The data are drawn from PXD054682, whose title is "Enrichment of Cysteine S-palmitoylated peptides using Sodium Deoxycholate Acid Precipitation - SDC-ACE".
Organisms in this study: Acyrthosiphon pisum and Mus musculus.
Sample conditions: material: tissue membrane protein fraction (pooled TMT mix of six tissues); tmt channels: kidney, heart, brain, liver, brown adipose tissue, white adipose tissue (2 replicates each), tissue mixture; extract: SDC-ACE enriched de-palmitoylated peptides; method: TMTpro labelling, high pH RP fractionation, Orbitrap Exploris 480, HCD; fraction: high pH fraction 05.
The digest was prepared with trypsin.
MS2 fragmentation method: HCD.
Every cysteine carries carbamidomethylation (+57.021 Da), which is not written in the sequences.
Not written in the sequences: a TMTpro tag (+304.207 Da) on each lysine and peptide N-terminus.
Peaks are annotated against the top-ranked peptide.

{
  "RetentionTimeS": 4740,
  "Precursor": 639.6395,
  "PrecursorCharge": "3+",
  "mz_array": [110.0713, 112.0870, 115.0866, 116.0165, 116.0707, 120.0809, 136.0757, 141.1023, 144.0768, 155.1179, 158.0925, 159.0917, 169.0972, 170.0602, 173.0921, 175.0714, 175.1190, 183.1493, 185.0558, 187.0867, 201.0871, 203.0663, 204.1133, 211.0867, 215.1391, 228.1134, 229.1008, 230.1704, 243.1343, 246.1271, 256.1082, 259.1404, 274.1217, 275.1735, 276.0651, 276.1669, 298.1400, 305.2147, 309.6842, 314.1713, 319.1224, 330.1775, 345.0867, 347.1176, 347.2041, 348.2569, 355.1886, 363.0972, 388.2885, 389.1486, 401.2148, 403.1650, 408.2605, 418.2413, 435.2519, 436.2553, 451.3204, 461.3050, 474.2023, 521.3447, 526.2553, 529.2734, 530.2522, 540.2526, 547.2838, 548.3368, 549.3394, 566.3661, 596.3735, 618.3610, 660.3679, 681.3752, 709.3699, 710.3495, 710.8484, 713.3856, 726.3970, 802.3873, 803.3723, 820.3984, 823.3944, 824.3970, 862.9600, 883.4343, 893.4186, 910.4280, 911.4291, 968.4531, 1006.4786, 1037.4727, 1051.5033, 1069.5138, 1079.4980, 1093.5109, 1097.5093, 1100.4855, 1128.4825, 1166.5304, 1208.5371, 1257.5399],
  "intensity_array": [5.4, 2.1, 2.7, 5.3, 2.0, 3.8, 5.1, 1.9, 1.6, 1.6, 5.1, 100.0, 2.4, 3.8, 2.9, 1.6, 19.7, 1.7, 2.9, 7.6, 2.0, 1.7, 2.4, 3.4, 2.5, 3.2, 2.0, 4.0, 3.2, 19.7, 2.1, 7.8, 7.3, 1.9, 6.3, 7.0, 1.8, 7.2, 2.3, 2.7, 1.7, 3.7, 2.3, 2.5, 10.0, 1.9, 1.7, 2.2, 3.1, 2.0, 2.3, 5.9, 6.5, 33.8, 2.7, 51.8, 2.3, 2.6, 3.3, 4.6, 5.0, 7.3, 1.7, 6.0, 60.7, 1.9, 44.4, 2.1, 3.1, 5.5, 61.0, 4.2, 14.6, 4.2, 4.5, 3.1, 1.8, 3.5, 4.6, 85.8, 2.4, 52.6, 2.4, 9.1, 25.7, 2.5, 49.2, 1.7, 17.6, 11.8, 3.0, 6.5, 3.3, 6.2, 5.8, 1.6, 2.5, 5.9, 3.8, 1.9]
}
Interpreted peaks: y1 +R (175.1190), y2 +T (276.1669), y3 +A (347.2041), y4 +A (418.2413), y5 +E (547.2838), y6 +I (660.3679), y7 +C (820.3984), y8 +W (1006.4786), y9 +S (1093.5109), y10 +D (1208.5371), b1 +M (436.2553), b2 +L (549.3394), b3 +C (709.3699), b4 +D (824.3970), b5 +S (911.4291), b6 +W (1097.5093), b7 +C (1257.5399), y1-NH3 (158.0925), y2-NH3 (259.1404), y3-NH3 (330.1775), y4-NH3 (401.2148), y5-H2O (529.2734), y5-NH3 (530.2522), y7-H2O (802.3873), y7-NH3 (803.3723), b5-H2O (893.4186), b6-H2O (1079.4980), a1 (408.2605), a2 (521.3447), a3 (681.3752), a5 (883.4343), a6 (1069.5138), internal AT (173.0921), internal DS-CO (175.0714), internal DS-H2O (185.0558), internal EA (201.0871), internal DS (203.0663), internal IE-CO (215.1391), internal IE (243.1343), internal LC-CO (246.1271), internal LC (274.1217), internal CD (276.0651), internal IEA (314.1713), internal WC-CO (319.1224), internal CDS-H2O (345.0867), internal WC (347.1176), internal CDS (363.0972), internal LCD (389.1486), internal CIE (403.1650), internal CIEA (474.2023), imm. R-NH3 (112.0870), imm. W (159.0917), tag ion (305.2147)
Shortlist:
1) MLCDSWCIEAATR 0.99
Formula: C74[13C]7H130N20[15N]2O25S3
Theoretical neutral mass: 1915.8915 Da
Intensity explained: 84%
Backbone bonds with an ion: 12 of 12
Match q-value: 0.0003
Source protein: Very long-chain specific acyl-CoA dehydrogenase, mitochondrial (Acadvl, P50544)
Residues: 602-614
Species: Mus musculus
Residues the ladder does not order: none